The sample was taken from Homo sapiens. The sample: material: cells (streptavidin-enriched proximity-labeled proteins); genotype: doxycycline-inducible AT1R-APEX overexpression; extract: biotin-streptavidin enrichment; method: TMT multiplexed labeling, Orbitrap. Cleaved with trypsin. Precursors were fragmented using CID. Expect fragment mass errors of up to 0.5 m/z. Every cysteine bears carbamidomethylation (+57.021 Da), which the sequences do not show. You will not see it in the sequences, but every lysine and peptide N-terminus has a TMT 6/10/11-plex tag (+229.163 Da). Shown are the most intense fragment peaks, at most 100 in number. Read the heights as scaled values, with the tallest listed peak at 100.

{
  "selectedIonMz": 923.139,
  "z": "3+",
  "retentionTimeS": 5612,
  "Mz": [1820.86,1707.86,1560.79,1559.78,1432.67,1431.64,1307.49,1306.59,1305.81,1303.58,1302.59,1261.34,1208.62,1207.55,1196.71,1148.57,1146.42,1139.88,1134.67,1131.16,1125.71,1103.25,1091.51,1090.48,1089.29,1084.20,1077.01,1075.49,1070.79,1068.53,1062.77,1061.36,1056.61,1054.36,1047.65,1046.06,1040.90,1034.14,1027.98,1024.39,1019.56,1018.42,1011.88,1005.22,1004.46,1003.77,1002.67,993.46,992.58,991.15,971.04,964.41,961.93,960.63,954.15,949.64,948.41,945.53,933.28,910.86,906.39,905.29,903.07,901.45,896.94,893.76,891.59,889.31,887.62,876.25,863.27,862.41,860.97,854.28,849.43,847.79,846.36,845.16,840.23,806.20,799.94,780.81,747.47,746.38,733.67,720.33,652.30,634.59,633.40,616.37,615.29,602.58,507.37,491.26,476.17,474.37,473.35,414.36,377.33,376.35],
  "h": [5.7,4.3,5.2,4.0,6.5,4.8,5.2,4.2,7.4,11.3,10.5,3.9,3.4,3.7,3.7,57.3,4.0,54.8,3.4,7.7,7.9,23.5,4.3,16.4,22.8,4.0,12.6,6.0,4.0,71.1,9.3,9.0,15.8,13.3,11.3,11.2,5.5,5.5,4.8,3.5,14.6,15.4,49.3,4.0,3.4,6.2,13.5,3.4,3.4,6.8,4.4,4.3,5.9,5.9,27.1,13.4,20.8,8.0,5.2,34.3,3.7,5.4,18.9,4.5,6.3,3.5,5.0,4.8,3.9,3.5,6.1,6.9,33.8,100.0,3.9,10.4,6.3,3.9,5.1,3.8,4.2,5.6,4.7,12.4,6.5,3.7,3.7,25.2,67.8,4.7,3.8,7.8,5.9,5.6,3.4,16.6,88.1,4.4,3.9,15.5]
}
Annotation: 376.35: y1, 473.35: y2, 633.40: y3, 746.38: y4, 948.41: y6, 1061.36: y7, 960.63: y16²⁺, 414.36: b2, 905.29: b6, 1018.42: b7, 1089.29: b8, 1146.42: b9, 1302.59: b11, 1431.64: b12, 1559.78: b13, 854.28: b14²⁺, 910.86: b15²⁺, 954.15: b16²⁺, 1011.88: b17²⁺, 1196.71: b20²⁺, 615.29: y3-H2O, 1002.67: b17-H2O²⁺, 377.33: y1 isotope, 474.37: y2 isotope, 634.59: y3 isotope, 747.47: y4 isotope, 906.39: b6 isotope, 1090.48: b8 isotope
Rank 1: ALNCCGLAGGVEQFISDICPK [0.99]
Modified residues: only the fixed ones
Elemental formula: C113[13C]8H197N29[15N]2O36S3
Share of listed intensity explained: 47%
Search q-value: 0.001
Stretches of unproven order: A1-L2, N3-C5, G10-V11